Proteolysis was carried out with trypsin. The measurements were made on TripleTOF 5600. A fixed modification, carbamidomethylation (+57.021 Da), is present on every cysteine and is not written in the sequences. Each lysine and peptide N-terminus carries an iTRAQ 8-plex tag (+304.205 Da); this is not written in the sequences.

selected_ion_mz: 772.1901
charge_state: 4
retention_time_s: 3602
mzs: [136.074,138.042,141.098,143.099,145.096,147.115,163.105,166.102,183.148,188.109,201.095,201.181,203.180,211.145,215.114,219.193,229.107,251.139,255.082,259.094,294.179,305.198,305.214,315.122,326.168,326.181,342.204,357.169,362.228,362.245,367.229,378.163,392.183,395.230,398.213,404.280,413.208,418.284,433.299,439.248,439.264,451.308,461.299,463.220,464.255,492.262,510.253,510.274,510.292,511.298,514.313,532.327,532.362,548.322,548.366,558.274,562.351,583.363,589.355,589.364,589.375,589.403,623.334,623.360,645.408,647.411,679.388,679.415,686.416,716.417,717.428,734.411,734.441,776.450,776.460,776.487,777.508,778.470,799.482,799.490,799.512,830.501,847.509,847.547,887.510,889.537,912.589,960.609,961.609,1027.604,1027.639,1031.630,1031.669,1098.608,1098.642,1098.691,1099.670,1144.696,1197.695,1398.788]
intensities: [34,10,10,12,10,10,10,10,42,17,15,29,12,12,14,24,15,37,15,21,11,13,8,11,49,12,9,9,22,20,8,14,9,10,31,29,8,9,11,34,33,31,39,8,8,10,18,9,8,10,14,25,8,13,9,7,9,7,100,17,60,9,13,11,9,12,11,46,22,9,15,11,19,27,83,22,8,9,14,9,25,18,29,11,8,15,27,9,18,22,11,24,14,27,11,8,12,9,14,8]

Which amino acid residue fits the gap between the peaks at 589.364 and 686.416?
The peaks are 97.052 apart, matching proline (P) with residue mass 97.053.

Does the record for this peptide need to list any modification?
Modifications to report: none.

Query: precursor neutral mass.
3084.731 Da, where the mass equals 4 times (m/z − 1.00728).

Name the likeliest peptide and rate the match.
GVQPLLDAVVDYLPSPIDLPPMK
Match confidence: 99%

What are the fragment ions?
- imm(Y), 136.074
- internal PID, 326.168
- b1, 362.228
- internal VDY, 378.163
- a2, 433.299
- y1, 451.308
- b2, 461.299
- internal PSPID, 510.253
- internal PLLDA, 510.292
- b3, 589.364
- internal PSPIDL, 623.334
- y3, 679.415
- b4, 686.416
- y4, 776.460
- b5, 799.490
- y5, 889.537
- b6, 912.589
- b7, 1027.604
- b8, 1098.642
- y7-H2O, 1099.670
- b9, 1197.695
- y10, 1398.788

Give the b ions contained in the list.
b1, b2, b3, b4, b5, b6, b7, b8 and b9.

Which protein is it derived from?
Elongation factor G, chloroplastic (Ahy_B01g053859, A0A445ASQ8), residues 351 to 373; it is shared, with other genes numbering 1.

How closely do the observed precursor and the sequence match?
The m/z should be 772.1921 in theory, so the error is -2.6 ppm.